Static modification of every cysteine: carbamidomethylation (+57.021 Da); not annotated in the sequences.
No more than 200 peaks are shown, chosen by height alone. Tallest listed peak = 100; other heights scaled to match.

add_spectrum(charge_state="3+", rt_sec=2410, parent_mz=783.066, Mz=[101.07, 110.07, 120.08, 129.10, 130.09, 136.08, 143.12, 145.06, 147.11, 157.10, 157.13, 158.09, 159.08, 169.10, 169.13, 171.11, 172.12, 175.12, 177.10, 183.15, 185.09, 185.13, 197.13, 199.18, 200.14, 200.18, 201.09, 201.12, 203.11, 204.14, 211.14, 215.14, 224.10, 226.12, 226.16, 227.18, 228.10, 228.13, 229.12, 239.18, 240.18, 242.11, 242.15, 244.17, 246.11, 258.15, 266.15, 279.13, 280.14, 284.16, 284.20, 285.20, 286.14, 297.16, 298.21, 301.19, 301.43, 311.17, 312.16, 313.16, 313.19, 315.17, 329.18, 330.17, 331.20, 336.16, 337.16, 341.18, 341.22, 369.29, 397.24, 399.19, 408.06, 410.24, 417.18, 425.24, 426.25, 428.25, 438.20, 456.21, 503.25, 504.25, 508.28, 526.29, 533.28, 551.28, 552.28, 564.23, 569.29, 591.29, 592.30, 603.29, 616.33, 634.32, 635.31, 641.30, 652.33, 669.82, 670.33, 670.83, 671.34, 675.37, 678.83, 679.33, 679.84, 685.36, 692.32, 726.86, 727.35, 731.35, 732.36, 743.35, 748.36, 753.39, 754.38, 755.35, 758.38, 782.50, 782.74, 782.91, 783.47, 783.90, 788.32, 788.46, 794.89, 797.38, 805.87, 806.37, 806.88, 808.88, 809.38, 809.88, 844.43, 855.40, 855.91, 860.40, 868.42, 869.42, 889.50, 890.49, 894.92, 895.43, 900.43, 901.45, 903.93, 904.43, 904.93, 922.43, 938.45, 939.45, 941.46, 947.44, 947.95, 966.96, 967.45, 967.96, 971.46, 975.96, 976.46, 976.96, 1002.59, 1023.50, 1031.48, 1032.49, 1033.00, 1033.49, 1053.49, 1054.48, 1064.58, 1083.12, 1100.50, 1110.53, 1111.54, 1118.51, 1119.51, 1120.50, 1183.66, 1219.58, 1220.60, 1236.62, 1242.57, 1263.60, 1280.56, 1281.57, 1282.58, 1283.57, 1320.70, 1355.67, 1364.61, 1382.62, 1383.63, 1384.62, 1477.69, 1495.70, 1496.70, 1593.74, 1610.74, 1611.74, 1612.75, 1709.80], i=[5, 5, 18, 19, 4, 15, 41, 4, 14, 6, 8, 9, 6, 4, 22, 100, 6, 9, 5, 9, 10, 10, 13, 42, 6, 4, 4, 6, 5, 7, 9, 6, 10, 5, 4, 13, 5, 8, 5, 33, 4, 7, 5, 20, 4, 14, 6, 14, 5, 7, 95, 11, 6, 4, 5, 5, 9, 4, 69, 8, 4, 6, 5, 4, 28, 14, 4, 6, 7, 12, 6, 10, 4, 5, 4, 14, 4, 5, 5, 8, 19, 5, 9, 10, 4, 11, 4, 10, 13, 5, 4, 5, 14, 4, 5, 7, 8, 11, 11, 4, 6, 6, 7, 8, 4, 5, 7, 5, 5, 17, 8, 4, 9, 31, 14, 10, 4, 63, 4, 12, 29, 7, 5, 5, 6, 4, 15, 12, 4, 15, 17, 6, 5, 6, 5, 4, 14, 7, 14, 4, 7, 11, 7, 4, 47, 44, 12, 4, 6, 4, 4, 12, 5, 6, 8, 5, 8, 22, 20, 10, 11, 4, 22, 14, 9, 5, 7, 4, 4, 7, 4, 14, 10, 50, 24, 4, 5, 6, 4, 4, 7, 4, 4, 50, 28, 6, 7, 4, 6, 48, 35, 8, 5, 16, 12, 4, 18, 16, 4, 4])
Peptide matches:
* VALIGSPVDLTYSYDHLGDSPK | firm, 99%
Modifications: none
Elemental formula: C106H163N25O35
Calculated mass: 2346.1743 Da
Share of listed intensity explained: 62%
Stretches of unproven order: V1-A2, G18-D19
Ion assignments:
- 110.07: imm(H)
- 129.10: y1-H2O
- 130.09: y1-NH3
- 136.08: imm(Y)
- 143.12: a2
- 145.06: internal GS
- 147.11: y1
- 157.10: y3-H2O^2+
- 157.13: internal AL-CO
- 169.13: internal PV-CO
- 171.11: b2
- 172.12: b2 M+1
- 185.09: internal SP
- 185.13: internal AL
- 197.13: internal PV
- 199.18: internal LI-CO
- 200.18: internal LI-CO M+1
- 201.12: internal DL-CO
- 215.14: internal LT
- 224.10: internal GSP-H2O
- 226.16: y2-H2O
- 227.18: internal LI
- 229.12: internal DL
- 242.11: internal GSP
- 244.17: y2
- 258.15: internal IGS
- 266.15: internal SPV-H2O
- 284.16: internal SPV
- 284.20: b3
- 285.20: b3 M+1
- 286.14: internal LGD
- 298.21: internal ALI
- 312.16: internal PVD
- 313.16: internal PVD M+1
- 313.19: y3-H2O
- 331.20: y3
- 341.18: internal GSPV
- 399.19: internal SPVD
- 425.24: internal PVDL
- 503.25: y5
- 504.25: y5 M+1
- 526.29: internal PVDLT
- 616.33: y6
- 748.36: y13^2+
- 753.39: y7
- 805.87: y14^2+
- 806.37: y14^2+ M+1
- 806.88: y14^2+ M+2
- 855.40: y15^2+
- 855.91: y15^2+ M+1
- 868.42: y8
- 869.42: y8 M+1
- 894.92: y16-H2O^2+
- 895.43: y16-NH3^2+
- 903.93: y16^2+
- 904.43: y16^2+ M+1
- 904.93: y16^2+ M+2
- 938.45: y17-H2O^2+
- 947.44: y17^2+
- 966.96: y18-H2O^2+
- 967.45: y18-NH3^2+
- 975.96: y18^2+
- 976.46: y18^2+ M+1
- 976.96: y18^2+ M+2
- 1023.50: y19-H2O^2+
- 1031.48: y9
- 1032.49: y9 M+1
- 1033.49: y9 M+2
- 1100.50: y10-H2O
- 1118.51: y10
- 1119.51: y10 M+1
- 1281.57: y11
- 1282.58: y11 M+1
- 1283.57: y11 M+2
- 1364.61: y12-H2O
- 1382.62: y12
- 1383.63: y12 M+1
- 1384.62: y12 M+2
- 1477.69: y13-H2O
- 1495.70: y13
- 1496.70: y13 M+1
- 1610.74: y14
- 1611.74: y14 M+1
- 1612.75: y14 M+2
- 1709.80: y15

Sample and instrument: Derived from Equus caballus. Conditions of this sample: material: embryo (conceptus). The protease used was trypsin. Acquisition details: instrument Q Exactive HF, fragmentation HCD.